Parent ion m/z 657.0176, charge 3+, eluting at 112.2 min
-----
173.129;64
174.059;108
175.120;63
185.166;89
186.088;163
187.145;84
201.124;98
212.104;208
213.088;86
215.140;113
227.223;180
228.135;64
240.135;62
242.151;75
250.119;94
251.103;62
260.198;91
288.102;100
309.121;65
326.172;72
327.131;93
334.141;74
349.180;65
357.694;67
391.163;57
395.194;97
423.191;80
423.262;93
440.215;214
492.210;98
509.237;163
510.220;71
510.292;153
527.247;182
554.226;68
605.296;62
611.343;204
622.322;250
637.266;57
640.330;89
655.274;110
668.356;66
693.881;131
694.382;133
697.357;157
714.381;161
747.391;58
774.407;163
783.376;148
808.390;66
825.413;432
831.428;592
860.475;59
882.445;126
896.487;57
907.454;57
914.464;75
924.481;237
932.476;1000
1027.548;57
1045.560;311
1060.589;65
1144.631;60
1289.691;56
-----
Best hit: NPDISIGQVITGYTSYIK, probability 0.99
Elemental formula: C89H141N21O29 | Mass error: +5.4 ppm | Backbone bonds with an ion: 15 of 17 | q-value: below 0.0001 | Measured neutral mass: 1968.031 Da | Order not shown by the fragments: N1-P2, I17-K18
Fragment matches: 173.129 -> int IS-28, 186.088 -> int GQ, 187.145 -> int IT-28, 201.124 -> int IS, 212.104 -> b2, 213.088 -> int PD, 215.140 -> int IT, 228.135 -> int QV, 251.103 -> int SY, 260.198 -> y2, 309.121 -> b3-18, 326.172 -> int PDI, 327.131 -> b3, 423.191 -> b4-17, 423.262 -> y3, 440.215 -> b4, 509.237 -> b5-18, 510.220 -> b5-17, 510.292 -> y4, 527.247 -> b5, 611.343 -> y5, 622.322 -> b6-18, 640.330 -> b6, 697.357 -> b7, 774.407 -> y6, 808.390 -> b8-17, 825.413 -> b8, 831.428 -> y7, 896.487 -> a9, 907.454 -> b9-17, 914.464 -> y8-18, 924.481 -> b9, 932.476 -> y8, 1027.548 -> y9-18, 1045.560 -> y9, 1144.631 -> y10

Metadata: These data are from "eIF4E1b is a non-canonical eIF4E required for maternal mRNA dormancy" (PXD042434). Organism of origin: Danio rerio. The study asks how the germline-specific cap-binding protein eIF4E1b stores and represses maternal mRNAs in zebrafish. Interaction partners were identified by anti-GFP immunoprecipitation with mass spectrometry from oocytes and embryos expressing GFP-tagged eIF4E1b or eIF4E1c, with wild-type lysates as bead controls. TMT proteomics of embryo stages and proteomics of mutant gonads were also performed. Digest: trypsin. Precursors were fragmented using HCD.